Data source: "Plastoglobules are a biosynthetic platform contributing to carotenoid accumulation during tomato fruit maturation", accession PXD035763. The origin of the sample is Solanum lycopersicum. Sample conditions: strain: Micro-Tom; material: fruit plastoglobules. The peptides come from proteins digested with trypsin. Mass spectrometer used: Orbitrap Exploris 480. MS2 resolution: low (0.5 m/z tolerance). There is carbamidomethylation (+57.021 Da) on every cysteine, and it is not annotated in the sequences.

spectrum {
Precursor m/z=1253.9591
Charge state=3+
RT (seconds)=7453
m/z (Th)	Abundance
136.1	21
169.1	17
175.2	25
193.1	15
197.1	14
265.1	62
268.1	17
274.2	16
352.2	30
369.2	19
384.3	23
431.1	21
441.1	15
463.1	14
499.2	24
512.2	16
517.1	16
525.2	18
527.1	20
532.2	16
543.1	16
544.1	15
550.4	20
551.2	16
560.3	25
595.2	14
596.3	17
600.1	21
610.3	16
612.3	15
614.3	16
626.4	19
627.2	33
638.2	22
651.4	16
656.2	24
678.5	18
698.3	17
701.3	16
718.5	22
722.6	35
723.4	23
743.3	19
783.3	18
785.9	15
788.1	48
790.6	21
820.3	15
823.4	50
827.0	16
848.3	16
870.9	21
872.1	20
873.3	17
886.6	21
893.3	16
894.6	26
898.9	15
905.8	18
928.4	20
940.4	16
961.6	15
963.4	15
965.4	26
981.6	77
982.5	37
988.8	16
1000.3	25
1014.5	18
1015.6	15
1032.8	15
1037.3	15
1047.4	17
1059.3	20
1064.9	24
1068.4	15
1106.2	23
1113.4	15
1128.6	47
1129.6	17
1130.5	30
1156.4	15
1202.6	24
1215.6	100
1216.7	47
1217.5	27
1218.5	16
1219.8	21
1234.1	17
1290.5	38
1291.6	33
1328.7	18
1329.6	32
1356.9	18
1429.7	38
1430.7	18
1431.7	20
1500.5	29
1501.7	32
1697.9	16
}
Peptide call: ISQDVNTNSSTIENATTLSSPVATLSFSATATFEVR
Match confidence: 90%
Chemical formula: C160H259N43O61
Monoisotopic mass: 3758.8487 Da
Mass error: +1.8 ppm
Share of listed intensity explained: 29%
Bonds covered: 15 of 35
Organism: Solanum lycopersicum
Neutral mass: 3758.855 Da
Order not fixed by the main ion series: I1-T7, N8-A15, T16-S20, P21-A23, F33-E34
Peaks accounted for: y11 (1215.6), y9 (981.6), y7 (823.4), b15^2 (788.1), y10 (1128.6), y13 (1429.7), y9 iso1 (982.5), y6 (722.6), y29^2 (1501.7), b11-NH3 or b22^2 (1130.5), y8 (894.6), y1 (175.2), y4 (550.4), y12 (1328.7), y13 iso1 (1430.7), y10 iso1 (1129.6), y5 (651.4), y2 (274.2), b20^2 (1032.8)